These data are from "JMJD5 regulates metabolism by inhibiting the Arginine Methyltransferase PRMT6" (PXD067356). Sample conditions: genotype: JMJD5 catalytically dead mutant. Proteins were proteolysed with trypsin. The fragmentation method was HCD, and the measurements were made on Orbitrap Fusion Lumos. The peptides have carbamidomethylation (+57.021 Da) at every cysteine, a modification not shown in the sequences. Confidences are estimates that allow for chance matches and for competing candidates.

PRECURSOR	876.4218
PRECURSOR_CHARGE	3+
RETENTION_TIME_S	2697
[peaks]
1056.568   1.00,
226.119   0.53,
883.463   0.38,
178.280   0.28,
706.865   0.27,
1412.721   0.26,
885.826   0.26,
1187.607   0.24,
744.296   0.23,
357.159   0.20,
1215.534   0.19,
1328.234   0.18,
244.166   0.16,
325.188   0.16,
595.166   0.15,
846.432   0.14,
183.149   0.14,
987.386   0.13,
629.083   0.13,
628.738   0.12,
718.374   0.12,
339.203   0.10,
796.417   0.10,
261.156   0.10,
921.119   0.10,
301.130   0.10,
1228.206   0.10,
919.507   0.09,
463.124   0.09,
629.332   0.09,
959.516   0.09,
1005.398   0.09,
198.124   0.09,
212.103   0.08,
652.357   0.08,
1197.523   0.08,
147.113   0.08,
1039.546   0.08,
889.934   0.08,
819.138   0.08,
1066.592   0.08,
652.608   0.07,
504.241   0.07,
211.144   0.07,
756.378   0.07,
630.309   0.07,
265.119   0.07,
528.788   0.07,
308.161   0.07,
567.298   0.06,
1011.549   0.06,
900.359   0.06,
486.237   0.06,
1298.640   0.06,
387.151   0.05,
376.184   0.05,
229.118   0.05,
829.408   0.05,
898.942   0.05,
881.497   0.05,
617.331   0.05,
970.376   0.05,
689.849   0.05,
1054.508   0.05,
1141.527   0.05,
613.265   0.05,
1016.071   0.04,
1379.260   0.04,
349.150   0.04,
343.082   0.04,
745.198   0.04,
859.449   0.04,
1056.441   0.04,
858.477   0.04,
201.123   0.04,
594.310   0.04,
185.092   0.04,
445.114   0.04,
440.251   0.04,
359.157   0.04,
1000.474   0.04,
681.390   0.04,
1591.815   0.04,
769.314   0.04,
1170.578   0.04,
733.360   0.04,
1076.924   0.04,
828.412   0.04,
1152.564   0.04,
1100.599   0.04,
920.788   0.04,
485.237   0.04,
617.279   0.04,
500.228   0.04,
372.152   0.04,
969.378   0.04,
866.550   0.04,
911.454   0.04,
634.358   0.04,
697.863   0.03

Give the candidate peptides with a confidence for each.
YTYGQSSMSPLPQMPIQTLQDNK
Assignment confidence: 99%

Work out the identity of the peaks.
- y1, 147.113
- y2, 261.156
- b2, 265.119
- int(LPQ), 339.203
- int(YGQ), 349.150
- int(PQM), 357.159
- y3-NH3, 359.157
- y3, 376.184
- int(PIQT), 440.251
- y4, 504.241
- y9²⁺, 528.788
- int(PLPQM), 567.298
- y10²⁺, 594.310
- b5, 613.265
- y5, 617.331
- int(PIQTLQ), 681.390
- y12-H2O²⁺, 697.863
- y12²⁺, 706.865
- y6, 718.374
- b7-H2O, 769.314
- y7-NH3, 829.408
- y7, 846.432
- b8-H2O, 900.359
- y8, 959.516
- b9-H2O, 987.386
- b9, 1005.398
- y9-NH3, 1039.546
- y9, 1056.568
- y10-NH3, 1170.578
- y10, 1187.607
- b11-H2O, 1197.523
- b11, 1215.534
- y11-NH3, 1298.640
- y12, 1412.721

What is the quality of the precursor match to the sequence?
By calculation the m/z is 876.4209, which means an error of +1.1 ppm.

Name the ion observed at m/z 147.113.
What appears at m/z 147.113 is y1, namely the last residue (K), charge 1+.

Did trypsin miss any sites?
None were missed.